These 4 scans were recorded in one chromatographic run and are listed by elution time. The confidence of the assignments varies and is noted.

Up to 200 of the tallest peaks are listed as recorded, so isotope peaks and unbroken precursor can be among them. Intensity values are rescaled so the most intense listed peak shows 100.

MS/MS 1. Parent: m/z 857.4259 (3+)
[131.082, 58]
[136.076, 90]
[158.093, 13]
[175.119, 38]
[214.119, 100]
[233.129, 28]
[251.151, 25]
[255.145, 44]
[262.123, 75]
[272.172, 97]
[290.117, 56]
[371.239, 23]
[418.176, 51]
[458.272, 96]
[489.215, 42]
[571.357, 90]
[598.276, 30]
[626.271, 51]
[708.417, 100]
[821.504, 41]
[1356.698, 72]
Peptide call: (cam)-TMQAHPYNTLGGSGNYLHLSVPR (confidence 75%) or other (confidence 25%)
What each peak is:
708.417 y6
272.172 y2
458.272 y4
571.357 y5
136.076 Y immonium
262.123 a2
1356.698 y13
131.082 a1
290.117 b2
626.271 b5
418.176 b3
255.145 y2-NH3
489.215 b4
821.504 y7
175.119 y1
598.276 a5
251.151 internal-LH
371.239 y3
158.093 y1-NH3

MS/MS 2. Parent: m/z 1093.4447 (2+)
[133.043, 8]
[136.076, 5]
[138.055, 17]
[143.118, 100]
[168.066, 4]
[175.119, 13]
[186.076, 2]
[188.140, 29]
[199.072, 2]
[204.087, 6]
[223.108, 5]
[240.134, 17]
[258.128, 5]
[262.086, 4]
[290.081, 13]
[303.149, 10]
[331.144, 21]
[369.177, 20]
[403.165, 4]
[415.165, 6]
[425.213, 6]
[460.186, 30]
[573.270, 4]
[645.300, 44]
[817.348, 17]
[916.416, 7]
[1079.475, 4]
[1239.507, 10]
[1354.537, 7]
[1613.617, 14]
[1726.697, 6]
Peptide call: (cam)-LC(cam)EIGSDDC(cam)YVGDGYSYR (confidence 85%) or other (confidence 15%)
What each peak is:
143.118 a1
645.300 y5
460.186 b3
331.144 b2
817.348 y7
1613.617 y14
290.081 internal-C(cam)E
175.119 y1
1239.507 y10
303.149 a2
133.043 C(cam) immonium
1354.537 y11
916.416 y8
425.213 y3
1726.697 y15
136.076 Y immonium
262.086 internal-C(cam)E-CO
573.270 b4
403.165 internal-C(cam)EI
1079.475 y9

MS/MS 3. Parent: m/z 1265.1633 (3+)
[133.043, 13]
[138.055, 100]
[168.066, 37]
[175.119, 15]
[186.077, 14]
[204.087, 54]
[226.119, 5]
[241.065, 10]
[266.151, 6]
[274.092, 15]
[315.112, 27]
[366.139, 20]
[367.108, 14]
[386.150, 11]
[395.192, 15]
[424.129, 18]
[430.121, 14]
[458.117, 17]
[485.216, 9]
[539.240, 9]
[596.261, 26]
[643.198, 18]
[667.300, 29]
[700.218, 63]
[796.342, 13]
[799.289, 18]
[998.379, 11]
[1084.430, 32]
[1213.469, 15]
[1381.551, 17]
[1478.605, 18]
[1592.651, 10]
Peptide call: C(cam)PGC(cam)GQ(-nh3)GVQAGC(cam)PGAC(cam)VEEEDGGPPAEGC(cam)AEAGGC(cam)FR (confidence 35%) or other (confidence 65%)
What each peak is:
700.218 b7
1084.430 y10
667.300 y6
315.112 b3
596.261 y5
799.289 b8
643.198 b6
1478.605 y14
1381.551 y13
175.119 y1
1213.469 y11
395.192 internal-PPAE
133.043 a1
796.342 y7
998.379 b10
386.150 internal-AGC(cam)P
1592.651 y16
539.240 y4
485.216 internal-PGAC(cam)V
266.151 internal-PPA
226.119 internal-PGA

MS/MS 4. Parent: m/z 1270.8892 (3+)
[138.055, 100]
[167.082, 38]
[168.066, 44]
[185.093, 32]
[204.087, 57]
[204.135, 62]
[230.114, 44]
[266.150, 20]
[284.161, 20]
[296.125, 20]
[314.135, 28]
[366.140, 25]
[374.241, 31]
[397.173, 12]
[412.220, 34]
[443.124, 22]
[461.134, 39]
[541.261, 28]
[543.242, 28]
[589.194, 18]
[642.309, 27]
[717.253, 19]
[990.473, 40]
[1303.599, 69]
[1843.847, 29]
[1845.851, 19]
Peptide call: C(pyrocam)SETQQSFSNSSPTDTQVPSVQEPSEPDC(cam)MLGIGK (confidence 35%) or other (confidence 65%)
What each peak is:
1303.599 y12
204.135 y2
990.473 y9
461.134 b4
412.220 internal-QVPS
374.241 y4
1843.847 y17
543.242 internal-PTDTQ
314.135 internal-PTD
541.261 internal-PSVQE
642.309 internal-PTDTQV
443.124 b4-H2O
284.161 internal-VPS
266.150 internal-VPS-H2O
296.125 internal-PTD-H2O
717.253 b6
589.194 b5

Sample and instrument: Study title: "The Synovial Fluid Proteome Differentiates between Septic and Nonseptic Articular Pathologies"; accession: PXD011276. The specimen is from Equus caballus. Sample conditions: material: synovial fluid; health: healthy; collection: post mortem, abattoir; extract: ProteoMiner low-abundance protein enrichment, on-bead tryptic digest. Proteins were digested with trypsin. For these measurements the instrument was Q Exactive.